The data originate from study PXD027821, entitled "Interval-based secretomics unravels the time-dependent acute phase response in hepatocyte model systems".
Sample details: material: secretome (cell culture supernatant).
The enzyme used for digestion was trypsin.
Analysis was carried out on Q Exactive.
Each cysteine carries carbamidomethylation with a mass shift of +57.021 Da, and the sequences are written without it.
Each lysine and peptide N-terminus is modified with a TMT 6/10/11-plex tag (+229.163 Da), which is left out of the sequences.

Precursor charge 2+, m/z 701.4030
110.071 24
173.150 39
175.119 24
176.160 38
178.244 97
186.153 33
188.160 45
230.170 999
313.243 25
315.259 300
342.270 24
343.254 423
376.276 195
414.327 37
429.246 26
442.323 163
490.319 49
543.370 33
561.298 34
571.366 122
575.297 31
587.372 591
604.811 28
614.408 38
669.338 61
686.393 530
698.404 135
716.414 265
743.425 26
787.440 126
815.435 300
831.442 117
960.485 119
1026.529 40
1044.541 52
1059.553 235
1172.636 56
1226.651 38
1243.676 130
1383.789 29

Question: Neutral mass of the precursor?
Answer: 1400.791 Da, where the mass equals 2 times (m/z − 1.00728).

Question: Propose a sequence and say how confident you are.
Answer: IVEDEPNK (0.99)

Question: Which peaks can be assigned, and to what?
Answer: intact tag (230.170), a1 (315.259), b1 (343.254), y1 (376.276), a2 (414.327), b2 (442.323), y2 (490.319), a3 (543.370), b3 (571.366), y3 (587.372), b4 (686.393), y4-H2O (698.404), y4 (716.414), a5 (787.440), b5 (815.435), y5 (831.442), y6 (960.485), b7 (1026.529), y7 (1059.553)